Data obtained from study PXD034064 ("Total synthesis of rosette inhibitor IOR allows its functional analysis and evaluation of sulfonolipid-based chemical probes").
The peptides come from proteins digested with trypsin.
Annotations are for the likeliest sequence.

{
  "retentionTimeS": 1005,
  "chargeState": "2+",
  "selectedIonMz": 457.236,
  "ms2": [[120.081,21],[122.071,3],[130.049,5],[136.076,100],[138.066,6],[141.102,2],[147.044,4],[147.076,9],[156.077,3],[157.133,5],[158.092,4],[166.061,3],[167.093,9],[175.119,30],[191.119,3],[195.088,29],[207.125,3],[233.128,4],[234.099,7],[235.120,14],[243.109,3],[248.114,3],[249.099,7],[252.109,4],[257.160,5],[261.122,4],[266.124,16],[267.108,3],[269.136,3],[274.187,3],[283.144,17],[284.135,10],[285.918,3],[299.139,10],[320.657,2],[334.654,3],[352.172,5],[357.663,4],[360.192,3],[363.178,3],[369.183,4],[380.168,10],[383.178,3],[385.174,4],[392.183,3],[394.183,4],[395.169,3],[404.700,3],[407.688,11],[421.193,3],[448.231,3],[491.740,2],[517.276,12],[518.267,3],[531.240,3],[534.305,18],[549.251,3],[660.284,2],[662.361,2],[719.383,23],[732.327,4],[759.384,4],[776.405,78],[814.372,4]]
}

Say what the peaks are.
- imm(Y), 136.076
- y1-NH3, 158.092
- a2, 167.093
- y1, 175.119
- b2, 195.088
- int(PY-CO), 233.128
- b3-H2O, 234.099
- int(GGQ), 243.109
- b3, 252.109
- y2-NH3, 257.160
- int(PY), 261.122
- y2, 274.187
- a4, 352.172
- y6 2+, 360.192
- b4, 380.168
- parent-H2O 2+, 448.231
- y4-NH3, 517.276
- y4, 534.305
- y5, 662.361
- y6, 719.383
- y7-NH3, 759.384
- y7, 776.405

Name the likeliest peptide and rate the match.
HGGQPYVR
P(correct): 0.99
Lower-ranked matches: none in contention